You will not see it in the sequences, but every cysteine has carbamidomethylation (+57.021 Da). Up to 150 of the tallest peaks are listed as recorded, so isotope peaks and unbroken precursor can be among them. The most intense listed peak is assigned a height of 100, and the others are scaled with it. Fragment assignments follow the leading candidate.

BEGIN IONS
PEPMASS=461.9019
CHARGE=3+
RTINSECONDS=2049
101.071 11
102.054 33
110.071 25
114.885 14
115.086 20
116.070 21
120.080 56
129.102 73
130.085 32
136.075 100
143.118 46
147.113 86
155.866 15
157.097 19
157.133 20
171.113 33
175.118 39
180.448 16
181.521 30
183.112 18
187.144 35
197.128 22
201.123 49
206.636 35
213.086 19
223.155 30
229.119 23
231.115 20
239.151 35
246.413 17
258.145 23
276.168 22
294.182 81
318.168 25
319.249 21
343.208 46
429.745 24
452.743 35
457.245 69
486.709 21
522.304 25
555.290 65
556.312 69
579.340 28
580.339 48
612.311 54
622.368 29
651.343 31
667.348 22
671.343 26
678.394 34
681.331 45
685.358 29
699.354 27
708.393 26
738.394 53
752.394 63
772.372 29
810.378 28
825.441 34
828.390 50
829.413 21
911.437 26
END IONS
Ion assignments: y1 = 147.113; y2 = 294.182; y3 = 457.245; y4 = 556.312; y5 = 685.358; y7 = 829.413; b3 = 343.208; b5 = 555.290; b6 = 612.311; b7 = 699.354; b8 = 828.390; y1-H2O = 129.102; y1-NH3 = 130.085; y5-H2O = 667.348; b2-NH3 = 239.151; b2-NH3^2 = 120.080; b7-H2O = 681.331; b8-H2O = 810.378; int. EV-CO = 201.123; int. PD = 213.086; int. EV = 229.119; imm E = 102.054; imm Y = 136.075
Putative peptide: VRSPDGSEVYFK
Match probability: 0.99
Modified residues: none
Intensity explained: 50%
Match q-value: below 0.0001
Precursor neutral mass: 1382.684 Da

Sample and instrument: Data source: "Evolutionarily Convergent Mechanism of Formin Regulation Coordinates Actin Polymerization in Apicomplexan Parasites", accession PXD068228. The sample comes from Toxoplasma gondii ME49. Conditions of this sample: strain: ME49; extract: in-gel tryptic digest. Digestion protease: trypsin. Mass spectrometer: Orbitrap Eclipse.